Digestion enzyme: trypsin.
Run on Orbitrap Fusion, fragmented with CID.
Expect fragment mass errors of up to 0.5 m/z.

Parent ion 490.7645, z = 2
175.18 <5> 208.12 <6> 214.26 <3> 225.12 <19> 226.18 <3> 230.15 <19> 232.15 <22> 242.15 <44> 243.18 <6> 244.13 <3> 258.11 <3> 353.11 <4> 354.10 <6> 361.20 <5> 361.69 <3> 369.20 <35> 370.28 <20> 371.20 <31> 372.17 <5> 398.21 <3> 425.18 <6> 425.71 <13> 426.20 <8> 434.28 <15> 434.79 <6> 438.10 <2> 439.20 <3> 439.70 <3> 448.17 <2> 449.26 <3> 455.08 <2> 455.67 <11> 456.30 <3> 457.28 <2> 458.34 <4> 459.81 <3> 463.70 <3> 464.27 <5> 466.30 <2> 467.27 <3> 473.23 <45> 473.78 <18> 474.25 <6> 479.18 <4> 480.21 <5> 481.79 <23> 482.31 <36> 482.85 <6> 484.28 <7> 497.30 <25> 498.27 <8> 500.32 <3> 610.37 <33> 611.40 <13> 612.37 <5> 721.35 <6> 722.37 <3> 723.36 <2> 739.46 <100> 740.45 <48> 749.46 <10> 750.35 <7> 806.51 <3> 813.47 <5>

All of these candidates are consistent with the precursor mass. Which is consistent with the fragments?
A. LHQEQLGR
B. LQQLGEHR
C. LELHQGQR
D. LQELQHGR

The answer is LQELQHGR, option D.

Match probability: 99%
Peak assignments: 739.46 y6; 740.45 y6 M+1; 242.15 b2; 369.20 y3; 610.37 y5; 371.20 b3; 497.30 y4; 481.79 precursor-H2O++; 232.15 y2; 225.12 b2-NH3; 434.28 y7++; 611.40 y5 M+1; 749.46 b6; 498.27 y4 M+1; 484.28 b4; 354.10 b3-NH3; 480.21 y4-NH3; 175.18 y1; 612.37 b5; 372.17 b3 M+1; 353.11 b3-H2O; 456.30 a4; 467.27 b4-NH3; 806.51 b7; 466.30 b4-H2O